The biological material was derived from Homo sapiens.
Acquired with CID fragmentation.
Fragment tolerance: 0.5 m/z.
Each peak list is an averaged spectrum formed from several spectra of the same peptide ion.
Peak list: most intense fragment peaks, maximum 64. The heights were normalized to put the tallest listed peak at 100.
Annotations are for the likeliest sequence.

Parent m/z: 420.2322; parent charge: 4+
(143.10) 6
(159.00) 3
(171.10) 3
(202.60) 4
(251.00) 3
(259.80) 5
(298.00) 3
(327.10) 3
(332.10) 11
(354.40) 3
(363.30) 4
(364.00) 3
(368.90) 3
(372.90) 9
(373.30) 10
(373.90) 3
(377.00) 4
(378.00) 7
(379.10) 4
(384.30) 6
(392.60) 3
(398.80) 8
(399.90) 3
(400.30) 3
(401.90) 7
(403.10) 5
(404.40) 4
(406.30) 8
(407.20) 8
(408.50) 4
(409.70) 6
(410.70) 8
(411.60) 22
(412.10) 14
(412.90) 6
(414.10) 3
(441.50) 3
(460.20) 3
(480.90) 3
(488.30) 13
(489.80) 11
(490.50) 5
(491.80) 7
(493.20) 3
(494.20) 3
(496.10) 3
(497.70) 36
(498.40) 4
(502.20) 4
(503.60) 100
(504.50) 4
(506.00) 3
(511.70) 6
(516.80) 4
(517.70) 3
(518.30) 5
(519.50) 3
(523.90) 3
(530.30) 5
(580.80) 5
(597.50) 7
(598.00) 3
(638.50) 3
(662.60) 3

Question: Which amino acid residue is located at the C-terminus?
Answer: That is lysine (K).

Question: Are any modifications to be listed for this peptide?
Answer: Nope.

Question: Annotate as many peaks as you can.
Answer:
- y4, 518.30
- y6^2, 372.90
- y8^2, 489.80
- y12^3, 503.60
- b2, 171.10
- immonium W, 159.00

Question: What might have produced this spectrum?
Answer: GLWKSKFSPENTRK, almost certain, 99%